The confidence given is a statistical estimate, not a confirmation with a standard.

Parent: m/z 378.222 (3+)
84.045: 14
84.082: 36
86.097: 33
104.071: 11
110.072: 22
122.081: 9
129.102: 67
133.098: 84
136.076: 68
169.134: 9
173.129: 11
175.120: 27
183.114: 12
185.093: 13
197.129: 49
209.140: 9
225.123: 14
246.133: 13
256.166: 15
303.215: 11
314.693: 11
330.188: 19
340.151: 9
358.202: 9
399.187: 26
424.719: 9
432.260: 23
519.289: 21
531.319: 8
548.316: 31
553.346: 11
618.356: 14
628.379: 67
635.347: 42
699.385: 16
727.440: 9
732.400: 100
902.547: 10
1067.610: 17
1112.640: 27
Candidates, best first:
- YNKVPVEKR, 99%
Mods: none | Monoisotopic mass: 1131.6400 Da | Explained intensity: 25% | Backbone bonds with an ion: 4 of 8 | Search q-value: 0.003 | Protein: DNA topoisomerase 1 (TOP1, P11387) | Residues: 538-546 | Protein's organism: Homo sapiens | Precursor neutral mass: 1131.644 Da
What each peak is: 84.045 immonium E-H2O, 84.082 immonium K-NH3, 136.076 immonium Y, 175.120 y1, 303.215 y2, 314.693 y5²⁺, 432.260 y3, 628.379 y5

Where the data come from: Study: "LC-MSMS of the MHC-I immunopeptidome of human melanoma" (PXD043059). Sampled organism(s): Homo sapiens. Recorded for this sample: extract: MHC class I immunoprecipitated peptides. Undigested sample; no protease applied. Which instrument? orbitrap.